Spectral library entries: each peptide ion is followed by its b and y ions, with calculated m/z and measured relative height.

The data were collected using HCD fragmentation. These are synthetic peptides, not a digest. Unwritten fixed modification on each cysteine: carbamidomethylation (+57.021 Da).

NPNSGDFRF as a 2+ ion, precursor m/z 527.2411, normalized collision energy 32
<peaks>
{166.086, 666} <y1>
{212.103, 310} <b2>
{322.187, 245} <y2>
{326.146, 55} <b3>
{413.178, 48} <b4>
{469.256, 999} <y3>
{470.220, 378} <y8++>
{584.283, 210} <y4>
{641.304, 412} <y5>
{728.336, 847} <y6>
{842.379, 606} <y7>
{939.432, 65} <y8>
</peaks>

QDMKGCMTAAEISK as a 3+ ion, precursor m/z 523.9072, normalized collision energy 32
<peaks>
{147.113, 311} <y1>
{234.145, 747} <y2>
{244.093, 75} <b2>
{274.158, 19} <y5++>
{280.628, 14} <b5++>
{309.676, 27} <y6++>
{347.229, 415} <y3>
{360.200, 42} <y7++>
{360.644, 25} <b6++>
{425.721, 9} <y8++>
{426.164, 10} <b7++>
{476.271, 288} <y4>
{476.688, 15} <b8++>
{505.736, 15} <y9++>
{547.309, 814} <y5>
{547.725, 16} <b10++>
{560.250, 215} <b5>
{598.294, 125} <y11++>
{612.246, 109} <b11++>
{618.346, 999} <y6>
{663.814, 151} <y12++>
{712.304, 29} <b13++>
{719.393, 677} <y7>
{720.280, 42} <b6>
{721.328, 110} <y13++>
{850.434, 116} <y8>
{1010.465, 18} <y9>
{1067.486, 102} <y10>
{1195.581, 7} <y11>
{1223.485, 10} <b11>
</peaks>

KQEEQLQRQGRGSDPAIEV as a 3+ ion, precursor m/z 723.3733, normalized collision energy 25
<peaks>
{118.086, 118} <y1>
{247.129, 225} <y2>
{257.161, 19} <b2>
{360.213, 67} <y3>
{386.203, 15} <b3>
{515.246, 9} <b4>
{520.778, 10} <b8++>
{528.303, 274} <y5>
{584.807, 6} <b9++>
{691.368, 11} <b11++>
{763.395, 10} <b13++>
{763.408, 10} <y14++>
{820.909, 999} <b14++>
{827.437, 17} <y15++>
{869.435, 20} <b15++>
{891.958, 33} <y16++>
{904.954, 597} <b16++>
{956.480, 111} <y17++>
{961.496, 906} <b17++>
{1020.509, 211} <y18++>
{1026.017, 260} <b18++>
</peaks>

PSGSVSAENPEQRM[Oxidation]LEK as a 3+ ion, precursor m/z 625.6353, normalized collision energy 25
<peaks>
{147.113, 107} <y1>
{185.092, 240} <b2>
{242.114, 45} <b3>
{276.155, 31} <y2>
{329.146, 82} <b4>
{410.721, 47} <y6++>
{428.214, 67} <b5>
{515.246, 31} <b6>
{523.769, 57} <y8++>
{580.790, 131} <y9++>
{645.311, 45} <y10++>
{680.830, 96} <y11++>
{724.346, 425} <y12++>
{773.880, 205} <y13++>
{817.396, 108} <y14++>
{829.369, 60} <b9>
{845.907, 719} <y15++>
{889.423, 999} <y16++>
</peaks>

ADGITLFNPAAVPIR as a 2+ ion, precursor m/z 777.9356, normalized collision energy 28
<peaks>
{175.119, 45} <y1>
{187.071, 30} <b2>
{244.093, 267} <b3>
{288.203, 5} <y2>
{357.177, 138} <b4>
{362.229, 39} <y7++>
{385.256, 732} <y3>
{419.251, 18} <y8++>
{458.225, 175} <b5>
{484.324, 183} <y4>
{492.785, 13} <y9++>
{549.327, 5} <y10++>
{555.361, 89} <y5>
{571.309, 135} <b6>
{599.851, 33} <y11++>
{626.398, 51} <y6>
{684.904, 4} <y13++>
{718.377, 69} <b7>
{723.451, 999} <y7>
{742.417, 3} <y14++>
{832.420, 67} <b8>
{837.494, 628} <y8>
{929.473, 4} <b9>
{984.562, 796} <y9>
{1000.510, 9} <b10>
{1071.547, 23} <b11>
{1097.647, 296} <y10>
{1170.615, 28} <b12>
{1198.694, 587} <y11>
{1311.778, 3} <y12>
{1368.800, 9} <y13>
</peaks>

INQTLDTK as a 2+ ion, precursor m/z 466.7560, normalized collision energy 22
<peaks>
{147.113, 464} <y1>
{228.134, 625} <b2>
{248.160, 340} <y2>
{353.193, 85} <y6++>
{356.193, 139} <b3>
{363.187, 135} <y3>
{410.214, 86} <y7++>
{457.241, 891} <b4>
{476.271, 126} <y4>
{577.319, 570} <y5>
{685.352, 84} <b6>
{819.421, 999} <y7>
</peaks>

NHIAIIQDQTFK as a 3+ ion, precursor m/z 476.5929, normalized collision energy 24
<peaks>
{147.113, 36} <y1>
{252.109, 58} <b2>
{262.147, 4} <y4++>
{275.161, 6} <b5++>
{294.181, 34} <y2>
{319.661, 15} <y5++>
{331.703, 50} <b6++>
{365.193, 74} <b3>
{383.690, 61} <y6++>
{395.229, 45} <y3>
{395.732, 14} <b7++>
{436.230, 319} <b4>
{440.232, 93} <y7++>
{453.246, 6} <b8++>
{523.287, 62} <y4>
{532.293, 33} <y9++>
{549.314, 999} <b5>
{567.799, 8} <b10++>
{638.314, 430} <y5>
{662.398, 173} <b6>
{766.373, 526} <y6>
{790.457, 12} <b7>
{879.457, 65} <y7>
</peaks>

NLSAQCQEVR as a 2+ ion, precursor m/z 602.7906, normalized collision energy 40
<peaks>
{175.119, 414} <y1>
{228.134, 402} <b2>
{274.187, 415} <y2>
{315.166, 64} <b3>
{346.163, 4} <y5++>
{386.203, 24} <b4>
{403.230, 115} <y3>
{514.262, 83} <b5>
{531.289, 155} <y4>
{674.293, 69} <b6>
{691.319, 393} <y5>
{802.351, 164} <b7>
{819.378, 290} <y6>
{890.415, 397} <y7>
{977.447, 999} <y8>
{1090.531, 11} <y9>
</peaks>

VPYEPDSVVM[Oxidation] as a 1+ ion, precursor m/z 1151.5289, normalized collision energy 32
<peaks>
{166.053, 110} <y1>
{197.128, 144} <b2>
{265.122, 410} <y2>
{360.192, 137} <b3>
{364.190, 49} <y3>
{451.222, 65} <y4>
{489.234, 692} <b4>
{566.249, 16} <y5>
{586.287, 33} <b5>
{663.302, 999} <y6>
{701.314, 198} <b6>
{788.346, 418} <b7>
{792.344, 60} <y7>
{887.415, 463} <b8>
{955.408, 10} <y8>
{986.483, 166} <b9>
{1052.460, 109} <y9>
</peaks>

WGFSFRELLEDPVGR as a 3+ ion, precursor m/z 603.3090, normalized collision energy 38
<peaks>
{175.119, 79} <y1>
{214.634, 38} <y4++>
{232.140, 41} <y2>
{244.108, 63} <b2>
{331.209, 32} <y3>
{391.176, 4} <b3>
{428.262, 999} <y4>
{543.289, 62} <y5>
{592.325, 10} <y10++>
{633.319, 6} <b10++>
{665.859, 20} <y11++>
{672.331, 56} <y6>
{709.375, 66} <y12++>
{739.359, 4} <b12++>
{781.378, 4} <b6>
{782.910, 54} <y13++>
{785.415, 39} <y7>
{811.420, 172} <y14++>
{898.499, 19} <y8>
{910.421, 8} <b7>
{1023.505, 9} <b8>
{1027.542, 18} <y9>
{1136.589, 4} <b9>
{1380.658, 2} <b11>
</peaks>

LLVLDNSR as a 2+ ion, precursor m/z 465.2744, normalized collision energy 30
<peaks>
{175.119, 75} <y1>
{227.175, 508} <b2>
{262.151, 14} <y2>
{302.656, 19} <y5++>
{326.244, 85} <b3>
{352.190, 23} <y6++>
{376.194, 141} <y3>
{408.732, 18} <y7++>
{491.221, 298} <y4>
{604.305, 619} <y5>
{703.373, 999} <y6>
{816.457, 145} <y7>
</peaks>

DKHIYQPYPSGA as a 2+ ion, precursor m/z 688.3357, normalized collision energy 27
<peaks>
{147.076, 18} <y2>
{234.108, 56} <y3>
{244.129, 26} <b2>
{331.161, 999} <y4>
{381.188, 35} <b3>
{393.201, 10} <b6++>
{441.727, 65} <b7++>
{523.259, 124} <b8++>
{566.775, 8} <y10++>
{571.785, 47} <b9++>
{591.277, 221} <y6>
{615.301, 62} <b10++>
{643.812, 38} <b11++>
{657.336, 117} <b5>
{719.336, 51} <y7>
{785.394, 243} <b6>
{882.447, 56} <b7>
{1045.510, 459} <b8>
{1132.542, 25} <y10>
{1229.595, 5} <b10>
</peaks>